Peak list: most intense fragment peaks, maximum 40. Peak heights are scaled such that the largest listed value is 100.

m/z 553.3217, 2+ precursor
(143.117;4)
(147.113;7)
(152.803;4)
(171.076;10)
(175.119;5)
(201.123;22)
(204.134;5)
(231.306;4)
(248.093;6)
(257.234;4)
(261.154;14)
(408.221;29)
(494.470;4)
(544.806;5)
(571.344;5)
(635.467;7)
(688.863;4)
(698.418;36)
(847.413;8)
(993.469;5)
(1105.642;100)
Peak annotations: y1 +K at 147.113; y2 +G at 204.134; y3 +G at 261.154; y4 +F at 408.221; b6 at 698.418; p-NH3^2 at 544.806; p at 1105.642
Sequence: RILSIDFGGK, probability 90%
Calculated mass: 1104.6291 Da
Precursor mass error: -0.3 ppm
Species: Caenorhabditis elegans
Order not fixed by the main ion series: R1-D6

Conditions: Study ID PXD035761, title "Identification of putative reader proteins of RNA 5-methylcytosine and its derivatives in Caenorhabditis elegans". Sample organism: Caenorhabditis elegans. Sample details: material: whole worm lysate, RNA bait pulldown; time: gravid adult; medium: NGM plates with E. coli HB101. Proteolysis was carried out with trypsin. MS/MS acquired on Q Exactive. Note that fragments of known charge are reported as if singly charged.